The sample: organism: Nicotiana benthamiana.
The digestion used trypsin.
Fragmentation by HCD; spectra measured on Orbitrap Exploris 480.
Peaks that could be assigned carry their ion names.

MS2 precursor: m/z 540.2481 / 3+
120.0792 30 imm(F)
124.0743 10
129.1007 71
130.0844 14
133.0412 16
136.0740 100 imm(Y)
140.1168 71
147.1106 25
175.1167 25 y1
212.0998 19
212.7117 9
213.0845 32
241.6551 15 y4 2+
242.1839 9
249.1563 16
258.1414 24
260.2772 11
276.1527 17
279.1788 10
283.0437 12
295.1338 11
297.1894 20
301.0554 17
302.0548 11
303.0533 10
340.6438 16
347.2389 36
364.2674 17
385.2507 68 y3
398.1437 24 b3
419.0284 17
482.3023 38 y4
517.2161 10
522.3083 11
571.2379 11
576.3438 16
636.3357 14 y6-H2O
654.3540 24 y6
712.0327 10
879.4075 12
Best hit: MEHFYEGADGPPLR
Estimated probability: 90%
Modified residues: none; Elemental formula: C72H103N19O22S; Precursor mass error: -1.3 ppm; Explained intensity: 36%; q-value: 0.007; Stretches of unproven order: M1-H3, F4-A8, D9-G10, P12-L13